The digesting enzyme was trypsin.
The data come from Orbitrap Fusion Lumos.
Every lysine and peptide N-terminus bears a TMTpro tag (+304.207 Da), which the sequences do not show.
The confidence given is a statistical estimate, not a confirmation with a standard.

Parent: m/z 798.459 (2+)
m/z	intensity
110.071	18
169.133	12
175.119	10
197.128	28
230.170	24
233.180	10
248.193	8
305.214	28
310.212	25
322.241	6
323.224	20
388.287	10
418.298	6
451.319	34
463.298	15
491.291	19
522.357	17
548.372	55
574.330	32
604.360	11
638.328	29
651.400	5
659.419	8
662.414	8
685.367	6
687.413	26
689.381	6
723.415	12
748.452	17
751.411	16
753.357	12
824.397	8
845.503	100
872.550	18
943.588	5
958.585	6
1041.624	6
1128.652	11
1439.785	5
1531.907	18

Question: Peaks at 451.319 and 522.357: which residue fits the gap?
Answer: They sit 71.038 apart, and that matches alanine (A) (residue mass 71.037).

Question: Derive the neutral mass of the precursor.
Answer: Using (m/z − 1.00728) × 2, the mass is 1594.903 Da.

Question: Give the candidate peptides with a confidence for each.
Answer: WM[+15.9949]IPPEAK [0.99]

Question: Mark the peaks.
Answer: 305.214 intact tag; 451.319 y1; 463.298 a1; 491.291 b1; 522.357 y2; 574.330 b2-CH4SO; 638.328 b2; 651.400 y3; 687.413 b3-CH4SO; 723.415 a3; 748.452 y4; 751.411 b3; 845.503 y5; 958.585 y6; 1041.624 y7-CH4SO

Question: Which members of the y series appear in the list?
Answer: y1, y2, y3, y4, y5 and y6.